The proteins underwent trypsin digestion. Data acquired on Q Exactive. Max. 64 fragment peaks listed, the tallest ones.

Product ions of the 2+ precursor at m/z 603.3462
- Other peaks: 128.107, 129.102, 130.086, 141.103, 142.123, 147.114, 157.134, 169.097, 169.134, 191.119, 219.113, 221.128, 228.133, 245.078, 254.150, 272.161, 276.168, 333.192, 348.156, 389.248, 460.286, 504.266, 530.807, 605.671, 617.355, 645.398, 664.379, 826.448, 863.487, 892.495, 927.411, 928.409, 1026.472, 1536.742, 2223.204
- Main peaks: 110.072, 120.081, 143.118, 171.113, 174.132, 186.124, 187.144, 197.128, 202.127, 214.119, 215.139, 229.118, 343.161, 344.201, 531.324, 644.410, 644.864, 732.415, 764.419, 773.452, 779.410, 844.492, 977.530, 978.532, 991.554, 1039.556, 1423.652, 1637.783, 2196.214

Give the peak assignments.
389.248 = y3, 460.286 = y4, 531.324 = y5, 644.410 = y6, 773.452 = y7, 844.492 = y8, 991.554 = y9, 215.139 = b2, 197.128 = b2-H2O, 344.201 = b3-H2O, 187.144 = a2, 348.156 = FAE internal, 120.081 = immonium F

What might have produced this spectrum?
  LTFAEIAATLR (confidence 99%)

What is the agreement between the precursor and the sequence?
Taking 603.3481 as the calculated m/z, the error equals -3.1 ppm.

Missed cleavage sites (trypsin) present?
None.